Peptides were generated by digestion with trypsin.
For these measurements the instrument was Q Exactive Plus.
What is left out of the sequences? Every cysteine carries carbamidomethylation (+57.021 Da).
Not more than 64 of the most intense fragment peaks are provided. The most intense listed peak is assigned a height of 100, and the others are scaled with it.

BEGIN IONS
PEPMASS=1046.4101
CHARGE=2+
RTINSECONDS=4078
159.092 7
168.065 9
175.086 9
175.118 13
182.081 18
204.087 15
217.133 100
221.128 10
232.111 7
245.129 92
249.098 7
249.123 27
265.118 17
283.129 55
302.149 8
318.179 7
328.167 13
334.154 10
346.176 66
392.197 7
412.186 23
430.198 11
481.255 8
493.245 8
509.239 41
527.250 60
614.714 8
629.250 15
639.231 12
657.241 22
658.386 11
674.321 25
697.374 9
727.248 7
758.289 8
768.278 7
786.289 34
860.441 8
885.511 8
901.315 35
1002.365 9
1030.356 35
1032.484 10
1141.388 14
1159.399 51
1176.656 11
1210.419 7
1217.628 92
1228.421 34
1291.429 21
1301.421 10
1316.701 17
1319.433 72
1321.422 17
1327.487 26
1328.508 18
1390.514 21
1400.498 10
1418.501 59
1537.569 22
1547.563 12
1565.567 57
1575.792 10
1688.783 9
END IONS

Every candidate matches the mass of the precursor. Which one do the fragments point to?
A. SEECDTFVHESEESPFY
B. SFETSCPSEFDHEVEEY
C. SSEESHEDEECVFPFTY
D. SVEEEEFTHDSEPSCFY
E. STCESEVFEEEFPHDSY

C - SSEESHEDEECVFPFTY.

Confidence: very high
Interpreted peaks: [(182.081, "y1"), (217.133, "internal FP-28"), (221.128, "internal FT-28"), (245.129, "internal FP"), (249.123, "internal FT"), (265.118, "y2-18"), (283.129, "y2"), (328.167, "internal PFT-18"), (346.176, "internal PFT"), (392.197, "internal FPF"), (412.186, "y3-18"), (430.198, "y3"), (493.245, "internal FPFT"), (509.239, "y4-18"), (527.250, "y4"), (629.250, "a6"), (639.231, "b6-18"), (657.241, "b6"), (674.321, "y5"), (758.289, "a7"), (768.278, "b7-18"), (786.289, "b7"), (901.315, "b8"), (1002.365, "a9"), (1030.356, "b9"), (1141.388, "b10-18"), (1159.399, "b10"), (1291.429, "a11"), (1301.421, "b11-18"), (1319.433, "b11"), (1400.498, "b12-18"), (1418.501, "b12"), (1537.569, "a13"), (1547.563, "b13-18"), (1565.567, "b13")]